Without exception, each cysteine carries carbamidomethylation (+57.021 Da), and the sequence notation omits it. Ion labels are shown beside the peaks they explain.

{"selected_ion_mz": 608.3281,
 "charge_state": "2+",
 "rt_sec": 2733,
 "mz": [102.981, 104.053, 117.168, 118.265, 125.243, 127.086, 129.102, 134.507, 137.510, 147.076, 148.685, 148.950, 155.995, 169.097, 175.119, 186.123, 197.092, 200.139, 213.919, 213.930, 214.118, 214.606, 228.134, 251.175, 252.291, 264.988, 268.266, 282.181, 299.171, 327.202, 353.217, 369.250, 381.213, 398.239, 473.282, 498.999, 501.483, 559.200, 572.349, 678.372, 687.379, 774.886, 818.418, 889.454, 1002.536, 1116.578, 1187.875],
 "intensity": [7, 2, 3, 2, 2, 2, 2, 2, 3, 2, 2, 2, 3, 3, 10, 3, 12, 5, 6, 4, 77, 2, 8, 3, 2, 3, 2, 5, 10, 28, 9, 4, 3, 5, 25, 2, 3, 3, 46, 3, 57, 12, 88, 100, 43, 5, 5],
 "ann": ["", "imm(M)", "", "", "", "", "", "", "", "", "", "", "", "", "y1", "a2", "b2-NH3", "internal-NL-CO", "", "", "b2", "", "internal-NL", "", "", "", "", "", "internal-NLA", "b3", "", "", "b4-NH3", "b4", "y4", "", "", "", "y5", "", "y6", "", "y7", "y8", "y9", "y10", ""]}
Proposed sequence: VNLAMDVGK[Acetyl]AR
Assignment confidence: almost certain, 99%
Modifications: acetylation on K9
Chemical formula: C51H90N16O16S
Monoisotopic mass: 1214.6441 Da
Matched intensity: 84%
Backbone bonds with an ion: 8 of 10
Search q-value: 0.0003
Protein: Pyruvate kinase PKM (Pkm, P52480)
Location: 490-500
Protein's organism: Mus musculus
Observed mass: 1214.642 Da
Residues the ladder does not order: G8-A10

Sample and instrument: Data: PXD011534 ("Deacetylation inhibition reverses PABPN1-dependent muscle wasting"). Sample origin: Mus musculus. Sample details: genotype: PABPN1 knockdown (shRNA); extract: acetyl-lysine peptide enrichment. Proteins were subjected to digestion with trypsin. The instrument used was Q Exactive.